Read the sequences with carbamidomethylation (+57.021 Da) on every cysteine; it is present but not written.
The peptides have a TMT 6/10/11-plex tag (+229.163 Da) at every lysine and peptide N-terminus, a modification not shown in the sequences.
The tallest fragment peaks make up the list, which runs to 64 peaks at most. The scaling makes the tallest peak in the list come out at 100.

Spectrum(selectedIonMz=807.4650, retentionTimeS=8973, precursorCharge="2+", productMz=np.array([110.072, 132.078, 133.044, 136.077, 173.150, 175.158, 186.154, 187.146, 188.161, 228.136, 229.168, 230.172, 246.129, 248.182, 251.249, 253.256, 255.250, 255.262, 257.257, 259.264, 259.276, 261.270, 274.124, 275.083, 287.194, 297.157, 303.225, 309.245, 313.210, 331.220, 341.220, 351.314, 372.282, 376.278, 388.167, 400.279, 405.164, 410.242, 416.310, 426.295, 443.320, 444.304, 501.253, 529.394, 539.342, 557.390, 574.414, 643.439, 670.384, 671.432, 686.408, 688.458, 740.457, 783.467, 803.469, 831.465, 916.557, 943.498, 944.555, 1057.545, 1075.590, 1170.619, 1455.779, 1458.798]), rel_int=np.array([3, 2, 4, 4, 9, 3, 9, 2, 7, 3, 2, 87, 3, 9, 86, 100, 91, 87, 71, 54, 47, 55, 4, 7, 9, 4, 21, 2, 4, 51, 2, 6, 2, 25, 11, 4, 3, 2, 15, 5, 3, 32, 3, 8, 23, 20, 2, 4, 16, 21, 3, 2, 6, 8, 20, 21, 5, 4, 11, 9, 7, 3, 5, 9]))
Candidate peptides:
#1 TLLNCLMYK - firm, 99%
Calculated monoisotopic mass: 1612.9087 Da
Explained intensity: 38%
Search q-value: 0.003
Organism: Mytilus galloprovincialis
Termini: one end was not made by the enzyme
Order not shown by the fragments: none
Fragment annotation: [(376.278, "y1"), (539.342, "y2"), (670.384, "y3"), (783.467, "y4"), (943.498, "y5"), (1057.545, "y6"), (1170.619, "y7"), (331.220, "b1"), (444.304, "b2"), (557.390, "b3"), (671.432, "b4"), (831.465, "b5"), (944.555, "b6"), (1075.590, "b7"), (426.295, "b2-H2O"), (303.225, "a1"), (416.310, "a2"), (529.394, "a3"), (643.439, "a4"), (803.469, "a5"), (916.557, "a6"), (341.220, "int(LLN)"), (388.167, "int(LNC)"), (405.164, "int(CLM)"), (501.253, "int(LLNC)"), (133.044, "imm. C(cam)"), (136.077, "imm. Y"), (230.172, "intact tag")]

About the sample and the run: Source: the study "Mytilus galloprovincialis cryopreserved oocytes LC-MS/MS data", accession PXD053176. organism=Mytilus galloprovincialis. The sample: material: oocytes; multiplexed conditions: seawater control, DMSO 1.5 M, ethylene glycol 1.5 M, each cryoprotectant with flash freezing or monitored slow freezing; fraction: 8. Enzyme: trypsin. The experiment used LTQ Orbitrap Elite as its mass spectrometer.